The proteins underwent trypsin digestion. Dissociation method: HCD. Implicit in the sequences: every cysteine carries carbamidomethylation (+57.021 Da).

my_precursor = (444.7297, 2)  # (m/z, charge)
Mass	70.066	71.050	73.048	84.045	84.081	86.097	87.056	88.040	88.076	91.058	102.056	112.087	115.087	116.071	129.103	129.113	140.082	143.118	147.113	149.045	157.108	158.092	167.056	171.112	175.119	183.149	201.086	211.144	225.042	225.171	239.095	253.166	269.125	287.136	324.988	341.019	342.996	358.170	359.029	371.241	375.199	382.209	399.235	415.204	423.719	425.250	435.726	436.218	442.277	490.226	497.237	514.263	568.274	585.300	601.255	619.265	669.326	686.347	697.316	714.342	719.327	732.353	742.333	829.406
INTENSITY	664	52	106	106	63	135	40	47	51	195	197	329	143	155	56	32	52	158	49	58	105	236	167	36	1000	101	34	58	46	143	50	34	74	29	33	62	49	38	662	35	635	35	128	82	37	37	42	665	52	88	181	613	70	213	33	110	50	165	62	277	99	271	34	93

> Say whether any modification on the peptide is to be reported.
No, nothing to report.

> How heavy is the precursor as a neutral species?
Take the m/z, subtract 1.00728, multiply what remains by 2, and you get 887.445 Da.

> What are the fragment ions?
| m/z | ion |
|---|---|
| 175.119 | y1 +R |
| 375.199 | y3 +AE |
| 490.226 | y4 +D |
| 619.265 | y5 +E |
| 732.353 | y6 +L |
| 399.235 | b3 +RLE |
| 514.263 | b4 +D |
| 585.300 | b5 +A |
| 714.342 | b6 +E |
| 157.108 | y1-18 |
| 158.092 | y1-17 |
| 287.136 | y2-17 |
| 358.170 | y3-17 |
| 601.255 | y5-18 |
| 253.166 | b2-17 |
| 382.209 | b3-17 |
| 497.237 | b4-17 |
| 568.274 | b5-17 |
| 697.316 | b6-17 |
| 129.113 | a1 |
| 371.241 | a3 |
| 686.347 | a6 |
| 435.726 | precursor-18(2+) |
| 436.218 | precursor-17(2+) |
| 201.086 | int. AE |
| 84.045 | Imm-E-18 |
| 86.097 | Imm-L/I |
| 88.040 | Imm-D |
| 102.056 | Imm-E |
| 112.087 | Imm-R-17 |

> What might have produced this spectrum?
RLEDAER, 0.99

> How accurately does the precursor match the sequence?
Calculated m/z 444.7303 implies an error of -1.4 ppm.

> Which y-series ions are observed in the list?
y1, y3, y4, y5 and y6.

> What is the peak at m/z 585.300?
m/z 585.300 is b5: the first 5 residues (RLEDA), charge 1+.

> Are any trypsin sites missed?
The peptide has 1, after R1.